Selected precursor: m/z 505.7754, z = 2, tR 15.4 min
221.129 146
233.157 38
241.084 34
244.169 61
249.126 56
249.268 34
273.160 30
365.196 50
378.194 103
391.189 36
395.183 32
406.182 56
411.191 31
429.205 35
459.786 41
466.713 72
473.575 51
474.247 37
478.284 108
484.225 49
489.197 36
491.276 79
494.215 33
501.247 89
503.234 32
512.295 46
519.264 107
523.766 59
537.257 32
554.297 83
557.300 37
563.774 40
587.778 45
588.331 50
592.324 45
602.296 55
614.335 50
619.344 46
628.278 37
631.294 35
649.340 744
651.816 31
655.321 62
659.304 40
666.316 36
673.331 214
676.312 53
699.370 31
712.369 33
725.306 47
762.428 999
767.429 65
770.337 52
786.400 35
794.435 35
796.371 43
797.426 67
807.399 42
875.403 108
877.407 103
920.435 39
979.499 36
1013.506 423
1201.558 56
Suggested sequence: TFIGNPHPK
ID confidence: firm
Chemical formula: C47H71N13O12; Monoisotopic mass: 1009.5345 Da; Error: +1.7 ppm; Share of listed intensity explained: 39%; Backbone bonds with an ion: 5 of 8; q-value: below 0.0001; Precursor neutral mass: 1009.536 Da
Identified fragments:
221.129	a2
244.169	y2
249.126	b2
478.284	y4
592.324	y5
649.340	y6
762.428	y7

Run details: In terms of species, the sample is from Flavobacterium johnsoniae. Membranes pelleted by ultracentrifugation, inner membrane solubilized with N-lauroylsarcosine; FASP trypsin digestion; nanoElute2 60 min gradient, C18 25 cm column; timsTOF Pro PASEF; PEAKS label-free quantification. Proteins were cut into peptides with trypsin. The measurements were made on timsTOF Pro.